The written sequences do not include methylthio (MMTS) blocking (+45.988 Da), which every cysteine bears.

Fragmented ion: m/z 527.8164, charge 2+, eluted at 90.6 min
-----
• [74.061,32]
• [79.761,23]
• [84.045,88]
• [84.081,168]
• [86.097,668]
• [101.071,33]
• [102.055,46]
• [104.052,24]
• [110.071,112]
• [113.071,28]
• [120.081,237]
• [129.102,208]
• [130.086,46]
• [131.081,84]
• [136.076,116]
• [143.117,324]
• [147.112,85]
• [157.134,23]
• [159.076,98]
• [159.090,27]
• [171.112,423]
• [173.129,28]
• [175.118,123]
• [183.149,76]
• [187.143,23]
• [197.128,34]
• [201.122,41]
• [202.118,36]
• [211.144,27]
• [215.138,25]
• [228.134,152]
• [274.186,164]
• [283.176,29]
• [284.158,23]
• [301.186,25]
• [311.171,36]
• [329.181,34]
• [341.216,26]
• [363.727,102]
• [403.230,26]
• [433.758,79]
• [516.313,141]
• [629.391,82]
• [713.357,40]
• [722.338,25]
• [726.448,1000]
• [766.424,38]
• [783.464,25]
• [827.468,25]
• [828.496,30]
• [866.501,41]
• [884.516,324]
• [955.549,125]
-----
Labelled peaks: {"74.061": "T immonium", "84.045": "E-H2O immonium", "86.097": "L/I immonium", "102.055": "E immonium", "131.081": "int GT-CO", "143.117": "a2", "159.076": "int GT", "171.112": "b2", "175.118": "y1", "183.149": "int PL-CO", "211.144": "int PL", "228.134": "b3", "274.186": "y2", "301.186": "a4", "311.171": "b4-H2O", "329.181": "b4", "363.727": "y6^2", "403.230": "y3", "433.758": "y8-H2O^2", "516.313": "y4", "629.391": "y5", "726.448": "y6", "866.501": "y8-H2O", "884.516": "y8", "955.549": "y9"}
Sequence: VAGTPLLEVR 0.99
Modifications: none
Bonds covered: 9 of 9
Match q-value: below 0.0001
Protein's organism: Saccharomyces cerevisiae

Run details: The sample was taken from Saccharomyces cerevisiae. Sample conditions: material: whole cell lysate, affinity pulldown eluate; medium: YPD; time: mid-exponential phase. Enzyme used for proteolysis: trypsin. Source instrument: Q Exactive.